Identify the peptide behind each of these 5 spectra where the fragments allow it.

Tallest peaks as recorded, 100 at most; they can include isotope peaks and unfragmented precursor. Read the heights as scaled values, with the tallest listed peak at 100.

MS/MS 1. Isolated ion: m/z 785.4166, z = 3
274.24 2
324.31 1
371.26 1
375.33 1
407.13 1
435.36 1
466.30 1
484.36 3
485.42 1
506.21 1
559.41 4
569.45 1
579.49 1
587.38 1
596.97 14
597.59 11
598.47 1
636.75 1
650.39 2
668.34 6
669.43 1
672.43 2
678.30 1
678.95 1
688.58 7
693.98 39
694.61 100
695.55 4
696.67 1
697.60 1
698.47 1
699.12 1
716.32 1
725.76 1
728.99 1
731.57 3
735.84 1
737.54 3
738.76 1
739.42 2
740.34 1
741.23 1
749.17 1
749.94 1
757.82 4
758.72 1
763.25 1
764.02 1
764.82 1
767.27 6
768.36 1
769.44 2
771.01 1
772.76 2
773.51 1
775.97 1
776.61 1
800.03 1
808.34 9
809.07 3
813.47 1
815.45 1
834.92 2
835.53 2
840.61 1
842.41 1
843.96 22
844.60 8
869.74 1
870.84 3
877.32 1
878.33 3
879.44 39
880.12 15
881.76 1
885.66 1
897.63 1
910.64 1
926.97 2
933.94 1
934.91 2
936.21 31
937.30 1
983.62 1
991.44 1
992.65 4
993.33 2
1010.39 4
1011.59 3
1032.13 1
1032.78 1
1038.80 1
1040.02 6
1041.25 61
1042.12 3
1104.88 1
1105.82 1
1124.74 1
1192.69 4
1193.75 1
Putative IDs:
1) SGEPIIAATQDFITGSYLISHK[+6.0201] (0.90)
Modifications: a heavy SILAC label on K22; Precursor mass error: +0.8 ppm; Intensity explained: 48%; Measured neutral mass: 2353.228 Da
Peaks accounted for: b5 = 484.36 | b5 isotope = 485.42 | b6 = 597.59 | b6 isotope = 598.47 | b7 = 668.34 | b7 isotope = 669.43 | b13++ = 672.43 | y12++ = 693.98 | y20+++ = 737.54 | b8 = 739.42 | b8 isotope = 740.34 | y13++ = 757.82 | y14++ = 808.34 | y15++ = 843.96 | y16++ = 879.44 | y17++ = 936.21 | y18++ = 992.65 | y19++ = 1041.25

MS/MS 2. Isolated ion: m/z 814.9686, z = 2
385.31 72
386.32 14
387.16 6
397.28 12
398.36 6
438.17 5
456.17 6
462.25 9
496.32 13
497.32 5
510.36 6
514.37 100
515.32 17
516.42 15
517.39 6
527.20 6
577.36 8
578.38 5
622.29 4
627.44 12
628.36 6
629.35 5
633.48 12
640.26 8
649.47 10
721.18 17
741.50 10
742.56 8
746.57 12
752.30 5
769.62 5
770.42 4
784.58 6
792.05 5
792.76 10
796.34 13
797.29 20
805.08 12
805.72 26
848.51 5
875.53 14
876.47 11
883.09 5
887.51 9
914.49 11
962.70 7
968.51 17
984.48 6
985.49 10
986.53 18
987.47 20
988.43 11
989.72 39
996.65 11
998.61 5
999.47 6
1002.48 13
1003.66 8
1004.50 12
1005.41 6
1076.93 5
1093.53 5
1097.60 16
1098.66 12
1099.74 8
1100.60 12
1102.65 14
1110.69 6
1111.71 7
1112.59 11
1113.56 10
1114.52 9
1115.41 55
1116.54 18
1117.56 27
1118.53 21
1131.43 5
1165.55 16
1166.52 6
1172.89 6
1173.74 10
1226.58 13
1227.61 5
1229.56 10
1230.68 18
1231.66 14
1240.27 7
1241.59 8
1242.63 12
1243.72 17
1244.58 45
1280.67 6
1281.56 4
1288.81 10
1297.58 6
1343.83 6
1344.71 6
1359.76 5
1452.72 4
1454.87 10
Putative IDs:
1) IGVADAINELLEPIR[+6.0201] (0.90)
Modifications: a heavy SILAC label on R15; Precursor mass error: -0.9 ppm; Intensity explained: 12%; Measured neutral mass: 1627.923 Da
Peaks accounted for: b5 = 456.17 | b6 = 527.20 | b7-H2O = 622.29 | y5 = 633.48 | b7 = 640.26 | y6 = 746.57 | y7 = 875.53 | y8 = 989.72 | b10 = 996.65 | y9 = 1102.65 | y10 = 1173.74 | y11 = 1288.81 | y12 = 1359.76

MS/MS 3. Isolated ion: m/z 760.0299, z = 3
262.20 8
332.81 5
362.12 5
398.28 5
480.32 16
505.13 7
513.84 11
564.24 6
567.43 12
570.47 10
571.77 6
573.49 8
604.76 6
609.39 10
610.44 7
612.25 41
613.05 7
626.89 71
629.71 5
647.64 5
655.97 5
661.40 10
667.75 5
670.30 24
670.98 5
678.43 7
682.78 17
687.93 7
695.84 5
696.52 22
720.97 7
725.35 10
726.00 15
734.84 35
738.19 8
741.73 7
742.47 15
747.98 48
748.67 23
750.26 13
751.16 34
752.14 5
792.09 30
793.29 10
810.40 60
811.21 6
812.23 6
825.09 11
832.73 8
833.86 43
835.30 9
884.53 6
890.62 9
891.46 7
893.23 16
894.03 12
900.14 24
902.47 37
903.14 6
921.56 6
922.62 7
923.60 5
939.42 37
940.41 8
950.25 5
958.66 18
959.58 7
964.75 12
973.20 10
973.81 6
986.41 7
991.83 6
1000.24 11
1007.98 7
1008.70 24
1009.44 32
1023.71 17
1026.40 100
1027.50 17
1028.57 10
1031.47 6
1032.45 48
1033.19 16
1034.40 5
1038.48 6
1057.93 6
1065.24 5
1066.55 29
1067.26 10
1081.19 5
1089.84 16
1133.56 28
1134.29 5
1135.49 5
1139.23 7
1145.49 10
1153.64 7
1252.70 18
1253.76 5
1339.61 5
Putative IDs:
1) VDFIHPGYGFLSENSEFADK[+6.0201] (0.75)
Measured neutral mass: 2277.068 Da
Peaks accounted for: b3 = 362.12 | b10++ = 567.43 | y10++ = 573.49 | b5 = 612.25 | b5 isotope = 613.05 | y13-H2O++ = 747.98 | y15-H2O++ = 825.09 | b15++ = 832.73 | y15++ = 833.86 | y16++ = 902.47 | b9 = 986.41 | y18-H2O++ = 1023.71 | y9 = 1032.45 | y19++ = 1089.84 | b10 = 1133.56 | y10 = 1145.49

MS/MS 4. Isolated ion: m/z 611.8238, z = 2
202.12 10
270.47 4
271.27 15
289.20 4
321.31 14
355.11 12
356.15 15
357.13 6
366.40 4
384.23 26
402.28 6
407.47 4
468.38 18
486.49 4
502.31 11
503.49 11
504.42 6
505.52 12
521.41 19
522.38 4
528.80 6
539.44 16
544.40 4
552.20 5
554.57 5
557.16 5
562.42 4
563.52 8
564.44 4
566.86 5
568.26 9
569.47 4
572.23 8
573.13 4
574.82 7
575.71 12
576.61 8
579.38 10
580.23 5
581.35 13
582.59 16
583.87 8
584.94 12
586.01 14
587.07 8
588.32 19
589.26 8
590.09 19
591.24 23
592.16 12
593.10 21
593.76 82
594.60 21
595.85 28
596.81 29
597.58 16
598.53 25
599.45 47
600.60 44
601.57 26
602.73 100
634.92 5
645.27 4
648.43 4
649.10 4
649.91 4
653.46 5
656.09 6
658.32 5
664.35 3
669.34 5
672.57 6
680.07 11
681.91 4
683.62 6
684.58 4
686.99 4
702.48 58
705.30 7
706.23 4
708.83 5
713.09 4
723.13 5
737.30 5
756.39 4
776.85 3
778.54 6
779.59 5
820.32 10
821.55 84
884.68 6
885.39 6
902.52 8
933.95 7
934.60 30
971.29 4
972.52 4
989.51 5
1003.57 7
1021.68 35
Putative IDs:
1) NSSILSFFSSK[+6.0201] (0.85)
Modifications: a heavy SILAC label on K11; Precursor mass error: -0.5 ppm; Intensity explained: 25%; Measured neutral mass: 1221.633 Da
Peaks accounted for: b2 = 202.12 | b3-H2O = 271.27 | b3 = 289.20 | y6++ = 355.11 | b4-H2O = 384.23 | b4 = 402.28 | precursor-H2O++ = 602.73 | y7 = 821.55 | y8 = 934.60 | y9-H2O = 1003.57 | y9 = 1021.68

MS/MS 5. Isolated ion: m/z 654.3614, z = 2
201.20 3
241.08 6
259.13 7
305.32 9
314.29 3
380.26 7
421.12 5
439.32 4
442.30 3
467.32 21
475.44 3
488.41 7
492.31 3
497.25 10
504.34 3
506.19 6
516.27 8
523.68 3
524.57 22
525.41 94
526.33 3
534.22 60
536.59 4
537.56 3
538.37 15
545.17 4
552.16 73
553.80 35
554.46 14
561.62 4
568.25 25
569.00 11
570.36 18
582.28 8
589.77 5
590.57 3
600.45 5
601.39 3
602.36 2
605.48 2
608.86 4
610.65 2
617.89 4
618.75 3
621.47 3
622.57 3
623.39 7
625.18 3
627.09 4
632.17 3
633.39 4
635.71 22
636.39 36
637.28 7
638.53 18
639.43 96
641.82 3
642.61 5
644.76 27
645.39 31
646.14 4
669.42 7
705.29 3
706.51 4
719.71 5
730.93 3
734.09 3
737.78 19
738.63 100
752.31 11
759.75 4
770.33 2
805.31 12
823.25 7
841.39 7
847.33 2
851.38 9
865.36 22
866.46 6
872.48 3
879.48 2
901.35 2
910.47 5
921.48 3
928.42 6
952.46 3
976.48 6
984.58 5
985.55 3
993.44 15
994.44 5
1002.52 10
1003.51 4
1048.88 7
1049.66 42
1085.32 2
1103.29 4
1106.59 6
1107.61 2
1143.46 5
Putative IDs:
1) EEPTIVTASNLK[+6.0201] (0.99)
Modifications: a heavy SILAC label on K12; Precursor mass error: +0.5 ppm; Intensity explained: 40%; Measured neutral mass: 1306.708 Da
Peaks accounted for: b2-H2O = 241.08 | b2 = 259.13 | y3 = 380.26 | b4-H2O = 439.32 | y4 = 467.32 | y10++ = 525.41 | y5 = 538.37 | b5 = 570.36 | y6-H2O = 621.47 | y6 = 639.43 | precursor-H2O++ = 645.39 | b6 = 669.42 | y7 = 738.63 | b8 = 841.39 | b9-H2O = 910.47 | b9 = 928.42 | y10 = 1049.66

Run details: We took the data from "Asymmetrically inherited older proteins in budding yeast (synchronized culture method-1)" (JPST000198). organism=Saccharomyces cerevisiae. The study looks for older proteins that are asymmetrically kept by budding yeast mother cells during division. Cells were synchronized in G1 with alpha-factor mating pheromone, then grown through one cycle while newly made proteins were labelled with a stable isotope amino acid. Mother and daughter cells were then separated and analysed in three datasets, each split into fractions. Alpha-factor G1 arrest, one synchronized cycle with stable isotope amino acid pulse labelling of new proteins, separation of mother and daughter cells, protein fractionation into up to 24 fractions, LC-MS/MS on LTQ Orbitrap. The peptides come from proteins digested with trypsin. Instrument of acquisition: LTQ Orbitrap. Fragment m/z values are accurate only to about 0.5.